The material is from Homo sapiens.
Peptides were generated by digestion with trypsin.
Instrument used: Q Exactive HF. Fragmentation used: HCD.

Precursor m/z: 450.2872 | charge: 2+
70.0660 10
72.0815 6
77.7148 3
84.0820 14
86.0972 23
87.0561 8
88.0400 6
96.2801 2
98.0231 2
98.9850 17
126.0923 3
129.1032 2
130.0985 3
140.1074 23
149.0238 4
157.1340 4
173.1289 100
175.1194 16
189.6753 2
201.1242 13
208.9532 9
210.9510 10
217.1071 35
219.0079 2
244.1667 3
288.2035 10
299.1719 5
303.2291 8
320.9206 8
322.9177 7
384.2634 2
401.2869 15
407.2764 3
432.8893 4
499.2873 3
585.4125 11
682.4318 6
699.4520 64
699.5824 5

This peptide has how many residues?
7 amino acid residues.

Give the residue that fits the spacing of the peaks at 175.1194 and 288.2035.
Taking the difference yields 113.0841, in agreement with leucine or isoleucine (L/I), residue mass 113.0841.

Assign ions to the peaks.
y1 +R = 175.1194; y2 +I = 288.2035; y3 +L = 401.2869; y4 +K(+56.03) = 585.4125; y5 +N = 699.4520; b2 +SI = 201.1242; b4 +NK(+56.03) = 499.2873; y3-NH3 = 384.2634; y5-NH3 = 682.4318; a2 = 173.1289; int(NK(+56.03)) = 299.1719; imm L/I = 86.0972; imm N = 87.0561

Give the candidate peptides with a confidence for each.
SINK(+56.03)LIR
Match confidence: fairly high

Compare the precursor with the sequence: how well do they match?
With a calculated m/z of 450.2873, the error comes to -0.2 ppm.

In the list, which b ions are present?
b2 and b4.